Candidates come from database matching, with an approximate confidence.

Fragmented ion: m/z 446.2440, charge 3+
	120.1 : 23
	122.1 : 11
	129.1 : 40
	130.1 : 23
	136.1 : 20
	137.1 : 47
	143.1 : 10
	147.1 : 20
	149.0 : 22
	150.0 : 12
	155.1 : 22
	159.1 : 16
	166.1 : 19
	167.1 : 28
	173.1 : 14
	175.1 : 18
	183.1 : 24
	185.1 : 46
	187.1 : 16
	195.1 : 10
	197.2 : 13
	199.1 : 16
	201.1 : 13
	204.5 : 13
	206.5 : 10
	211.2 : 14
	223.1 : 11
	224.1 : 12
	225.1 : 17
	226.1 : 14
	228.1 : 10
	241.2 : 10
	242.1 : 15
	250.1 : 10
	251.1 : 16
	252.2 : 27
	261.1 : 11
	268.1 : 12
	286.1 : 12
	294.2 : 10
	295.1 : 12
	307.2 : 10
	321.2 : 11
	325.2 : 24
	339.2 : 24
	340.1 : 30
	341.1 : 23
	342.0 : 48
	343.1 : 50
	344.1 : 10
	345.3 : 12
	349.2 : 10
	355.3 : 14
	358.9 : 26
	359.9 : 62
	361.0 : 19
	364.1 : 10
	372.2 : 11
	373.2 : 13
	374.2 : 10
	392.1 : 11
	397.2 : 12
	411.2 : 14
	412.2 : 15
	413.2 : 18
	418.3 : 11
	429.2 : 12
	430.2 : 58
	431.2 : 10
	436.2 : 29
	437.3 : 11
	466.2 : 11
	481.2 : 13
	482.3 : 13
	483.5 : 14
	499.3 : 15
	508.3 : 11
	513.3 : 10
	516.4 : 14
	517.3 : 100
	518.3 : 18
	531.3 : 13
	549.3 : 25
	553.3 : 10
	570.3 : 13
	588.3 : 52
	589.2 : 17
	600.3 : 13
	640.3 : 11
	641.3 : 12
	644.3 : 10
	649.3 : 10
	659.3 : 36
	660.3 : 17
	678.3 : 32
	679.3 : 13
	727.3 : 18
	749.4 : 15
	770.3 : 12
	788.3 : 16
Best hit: K(+8.01)TTPIEAASSGTR(+10.01)
ID confidence: 99%
Modifications: a heavy SILAC label on K1 and a heavy SILAC label on R13; Elemental formula: C42[13C]12H95N11[15N]6O21; Intensity explained: 39%; Cleavages seen: 9 of 12; Taxon: Homo sapiens; Order not shown by the fragments: K1-T3, G11-T12
Labelled peaks:
  167.1 y1-H2O+
  185.1 y1+
  268.1 y2-H2O+
  321.2 b3-H2O+ or y7-H2O++
  325.2 y3-H2O+
  339.2 b3+
  340.1 b6++
  343.1 y3+
  412.2 y4-H2O+
  413.2 y4-NH3+
  418.3 b4-H2O+
  430.2 y4+
  431.2 y4+ iso1
  436.2 b4+
  437.3 b4+ iso1
  517.3 y5+
  518.3 y5+ iso1
  531.3 b5-H2O+
  549.3 b5+
  588.3 y6+
  589.2 y6+ iso1
  659.3 y7+
  660.3 y7+ iso1
  678.3 b6+
  679.3 b6+ iso1
  749.4 b7+
  788.3 y8+

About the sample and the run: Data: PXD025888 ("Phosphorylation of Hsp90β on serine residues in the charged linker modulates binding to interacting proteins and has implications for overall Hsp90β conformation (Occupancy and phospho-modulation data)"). Sample organism: Homo sapiens. Measured on Orbitrap Fusion. The fragment scans are low resolution (about ±0.5 m/z).